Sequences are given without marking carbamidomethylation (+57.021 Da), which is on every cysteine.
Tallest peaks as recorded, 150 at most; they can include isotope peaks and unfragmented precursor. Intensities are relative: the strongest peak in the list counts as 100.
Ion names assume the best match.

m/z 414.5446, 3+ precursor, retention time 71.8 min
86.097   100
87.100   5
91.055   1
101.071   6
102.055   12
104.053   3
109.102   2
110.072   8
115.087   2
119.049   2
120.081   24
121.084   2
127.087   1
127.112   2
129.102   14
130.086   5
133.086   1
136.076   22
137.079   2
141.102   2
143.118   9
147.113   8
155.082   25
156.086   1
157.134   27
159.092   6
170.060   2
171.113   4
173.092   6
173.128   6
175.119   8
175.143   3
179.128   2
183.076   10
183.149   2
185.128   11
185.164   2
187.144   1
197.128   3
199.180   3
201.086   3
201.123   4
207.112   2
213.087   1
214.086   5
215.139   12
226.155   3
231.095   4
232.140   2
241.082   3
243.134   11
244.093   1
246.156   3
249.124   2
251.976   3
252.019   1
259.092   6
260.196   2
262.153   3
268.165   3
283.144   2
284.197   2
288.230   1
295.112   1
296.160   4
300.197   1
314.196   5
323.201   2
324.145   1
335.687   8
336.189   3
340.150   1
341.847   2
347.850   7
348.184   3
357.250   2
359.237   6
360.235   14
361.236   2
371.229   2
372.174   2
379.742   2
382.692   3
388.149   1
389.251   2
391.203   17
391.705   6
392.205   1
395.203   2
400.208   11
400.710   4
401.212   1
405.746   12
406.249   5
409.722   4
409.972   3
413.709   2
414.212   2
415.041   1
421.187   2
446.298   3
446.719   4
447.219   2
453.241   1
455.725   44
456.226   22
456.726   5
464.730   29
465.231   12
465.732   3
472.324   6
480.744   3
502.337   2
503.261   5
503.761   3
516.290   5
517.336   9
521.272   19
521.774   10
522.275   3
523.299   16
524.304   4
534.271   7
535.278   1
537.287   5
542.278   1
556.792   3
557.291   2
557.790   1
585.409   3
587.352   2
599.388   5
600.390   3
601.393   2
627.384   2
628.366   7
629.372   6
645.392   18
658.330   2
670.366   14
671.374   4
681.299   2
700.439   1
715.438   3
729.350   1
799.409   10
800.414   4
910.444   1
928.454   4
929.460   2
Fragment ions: 86.097 is immonium L/I; 455.725 is y7-H2O++; 464.730 is y7++; 157.134 is internal AL-CO; 120.081 is immonium F; 136.076 is immonium Y; 456.226 is y7-H2O++ M+1; 521.272 is y8++; 391.203 is y6-H2O++; 523.299 is y4; 129.102 is y1-H2O; 670.366 is y5; 360.235 is y3; 465.231 is y7++ M+1; 102.055 is a1; 215.139 is internal LE-CO; 243.134 is internal LE; 185.128 is internal AL; 400.208 is y6++; 521.774 is y8++ M+1; 183.076 is b2-H2O; 799.409 is y6; 147.113 is y1; 335.687 is y5++; 347.850 is y8+++; 173.092 is a2; 259.092 is internal EE; 391.705 is y6-H2O++ M+1; 456.726 is y7-H2O++ M+2; 87.100 is immonium L/I M+1; 130.086 is y1-NH3; 671.374 is y5 M+1; 800.414 is y6 M+1; 524.304 is y4 M+1; 928.454 is y7; 400.710 is y6++ M+1; 296.160 is b3-H2O; 348.184 is y8+++ M+1; 465.732 is y7++ M+2; 262.153 is y4++; 556.792 is y9++; 522.275 is y8++ M+2; 241.082 is internal EE-H2O; 336.189 is y5++ M+1; 201.086 is b2; 137.079 is immonium Y M+1; 372.174 is internal LEE; 361.236 is y3 M+1; 557.291 is y9++ M+1; 121.084 is immonium F M+1; 929.460 is y7 M+1; 392.205 is y6-H2O++ M+2; 910.444 is y7-H2O; 401.212 is y6++ M+2; 557.790 is y9++ M+2
Rank 1: EALEEFYGRK (secure, 99%)
Theoretical neutral mass: 1240.6088 Da; Error: +2.5 ppm; Intensity explained: 64%; Bond coverage: 8 of 9; Protein: Diphthine methyl ester synthase (DPH5, Q9H2P9); Protein's organism: Homo sapiens; Observed mass: 1240.612 Da

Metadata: Sample organism: Homo sapiens. Conditions of this sample: material: glioblastoma cell line cells. Dissociation method: HCD.